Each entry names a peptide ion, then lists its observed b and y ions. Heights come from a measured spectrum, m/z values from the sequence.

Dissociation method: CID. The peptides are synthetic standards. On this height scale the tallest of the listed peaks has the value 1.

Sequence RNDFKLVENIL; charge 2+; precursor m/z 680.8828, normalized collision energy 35
245.186 0.026 = y2 | 271.151 0.039 = b2 | 359.229 0.052 = y3 | 386.178 0.442 = b3
387.716 0.091 = b6 2+ | 414.763 0.013 = y7 2+ | 437.251 0.091 = b7 2+ | 488.271 0.091 = y4
501.772 0.312 = b8 2+ | 533.247 0.532 = b4 | 545.811 0.480 = y9 2+ | 558.793 0.351 = b9 2+
587.340 0.091 = y5 | 602.832 0.065 = y10 2+ | 615.336 1.000 = b10 2+ | 661.342 0.325 = b5
700.424 0.039 = y6 | 774.426 0.403 = b6 | 828.519 0.506 = y7 | 873.494 0.831 = b7
975.587 0.351 = y8 | 1002.537 0.416 = b8 | 1090.614 0.026 = y9 | 1116.580 0.104 = b9

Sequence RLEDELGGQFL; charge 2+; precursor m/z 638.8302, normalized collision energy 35
279.170 0.220 = y2 | 399.235 0.030 = b3 | 407.229 0.020 = y3 | 435.719 0.010 = b8 2+
464.250 0.020 = y4 | 499.749 0.150 = b9 2+ | 514.262 0.050 = b4 | 521.272 0.100 = y5
573.283 1.000 = b10 2+ | 756.389 0.220 = b6 | 763.398 0.020 = y7 | 813.410 0.080 = b7
870.432 0.050 = b8 | 878.425 0.020 = y8 | 998.490 0.440 = b9 | 1145.559 0.040 = b10

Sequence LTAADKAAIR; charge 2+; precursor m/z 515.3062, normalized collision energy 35
175.119 0.100 = y1 | 215.139 0.110 = b2 | 279.690 0.020 = y5 2+ | 286.176 0.050 = b3
288.203 0.060 = y2 | 337.203 0.040 = y6 2+ | 357.213 0.050 = b4 | 359.240 0.160 = y3
372.722 0.170 = y7 2+ | 408.240 1.000 = y8 2+ | 428.250 0.020 = b9 2+ | 430.277 0.330 = y4
458.764 0.870 = y9 2+ | 472.240 0.240 = b5 | 558.372 0.460 = y5 | 600.335 0.040 = b6
671.372 0.060 = b7 | 673.399 0.390 = y6 | 742.409 0.060 = b8 | 744.436 0.350 = y7
815.473 0.530 = y8 | 855.493 0.120 = b9 | 916.521 0.050 = y9

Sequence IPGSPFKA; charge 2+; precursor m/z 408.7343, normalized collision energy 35
211.144 0.060 = b2 | 352.192 1.000 = y7 2+ | 355.198 0.040 = b4 | 364.211 0.050 = b7 2+
365.218 0.020 = y3 | 462.271 0.040 = y4 | 599.319 0.060 = b6 | 606.325 0.170 = y6
703.377 0.190 = y7 | 727.414 0.020 = b7

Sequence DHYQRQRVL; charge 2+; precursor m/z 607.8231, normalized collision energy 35
253.093 0.020 = b2 | 416.156 0.010 = b3 | 481.780 0.030 = y7 2+ | 492.742 0.060 = b7 2+
515.330 0.010 = y4 | 542.276 0.090 = b8 2+ | 550.310 1.000 = y8 2+

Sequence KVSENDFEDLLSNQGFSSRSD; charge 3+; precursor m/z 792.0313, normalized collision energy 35
377.178 0.090 = y3 | 378.170 0.020 = y7 2+ | 442.199 0.020 = y8 2+ | 444.245 0.010 = b4
464.210 0.130 = y4 | 499.220 0.030 = y9 2+ | 532.730 0.060 = b9 2+ | 542.736 0.040 = y10 2+
551.242 0.350 = y5 | 558.288 0.020 = b5 | 589.272 0.110 = b10 2+ | 599.278 0.050 = y11 2+
645.814 0.200 = b11 2+ | 655.820 0.020 = y12 2+ | 673.315 0.020 = b6 | 689.330 0.110 = b12 2+
698.310 0.110 = y6 | 713.334 0.320 = y13 2+ | 746.352 0.070 = b13 2+ | 755.332 0.430 = y7
777.855 0.030 = y14 2+ | 810.381 0.400 = b14 2+ | 820.384 0.030 = b7 | 838.892 0.140 = b15 2+
851.389 0.010 = y15 2+ | 883.390 0.080 = y8 | 912.426 0.420 = b16 2+ | 949.426 0.040 = b8
955.942 0.230 = b17 2+ | 965.924 0.010 = y17 2+ | 997.433 0.090 = y9 | 999.458 0.210 = b18 2+
1064.453 0.090 = b9 | 1077.509 1.000 = b19 2+ | 1084.465 0.210 = y10 | 1121.025 0.020 = b20 2+
1123.496 0.010 = y20 2+ | 1177.537 0.120 = b10 | 1197.549 0.030 = y11 | 1290.621 0.100 = b11
1377.653 0.030 = b12 | 1491.696 0.010 = b13

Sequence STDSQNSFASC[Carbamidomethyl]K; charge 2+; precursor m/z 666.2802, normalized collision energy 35
189.087 0.013 = b2 | 304.114 0.092 = b3 | 307.143 0.237 = y2 | 391.146 0.132 = b4
394.175 0.934 = y3 | 465.213 0.671 = y4 | 471.211 0.039 = y8 2+ | 514.727 0.092 = y9 2+
519.205 0.197 = b5 | 572.240 0.592 = y10 2+ | 612.281 0.513 = y5 | 622.764 0.066 = y11 2+
633.247 0.263 = b6 | 699.313 0.645 = y6 | 720.279 0.145 = b7 | 813.356 1.000 = y7
867.348 0.197 = b8 | 938.385 0.316 = b9 | 941.415 0.329 = y8 | 1025.417 0.145 = b10
1028.447 0.434 = y9 | 1143.474 0.460 = y10 | 1185.448 0.092 = b11

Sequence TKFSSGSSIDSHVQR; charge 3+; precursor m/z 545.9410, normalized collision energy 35
175.119 0.020 = y1 | 230.150 0.090 = b2 | 270.156 0.020 = y4 2+ | 303.178 0.030 = y2
304.656 0.020 = b6 2+ | 313.672 0.070 = y5 2+ | 371.186 0.020 = y6 2+ | 377.218 0.060 = b3
402.246 0.060 = y3 | 427.728 0.010 = y7 2+ | 448.230 0.010 = b9 2+ | 464.250 0.020 = b4
471.244 0.040 = y8 2+ | 505.743 0.040 = b10 2+ | 514.760 0.070 = y9 2+ | 539.305 0.090 = y4
586.786 0.090 = y11 2+ | 608.304 0.020 = b6 | 617.789 0.010 = b12 2+ | 626.337 0.040 = y5
630.302 0.280 = y12 2+ | 667.323 0.020 = b13 2+ | 695.336 0.060 = b7 | 703.837 1.000 = y13 2+
731.352 0.020 = b14 2+ | 741.364 0.080 = y6 | 767.884 0.020 = y14 2+ | 782.368 0.020 = b8
854.448 0.020 = y7 | 941.480 0.020 = y8 | 1010.479 0.030 = b10

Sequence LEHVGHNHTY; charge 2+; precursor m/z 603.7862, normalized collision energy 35
283.129 0.136 = y2 | 380.193 0.318 = b3 | 394.196 0.045 = b7 2+ | 462.725 0.136 = b8 2+
479.261 0.318 = b4 | 482.723 1.000 = y8 2+ | 513.249 0.955 = b9 2+ | 534.231 0.045 = y4
536.283 0.045 = b5 | 547.244 0.182 = y9 2+ | 671.290 0.091 = y5 | 673.342 0.136 = b6
728.311 0.500 = y6 | 787.385 0.091 = b7 | 827.379 0.227 = y7 | 924.443 0.227 = b8
964.438 0.091 = y8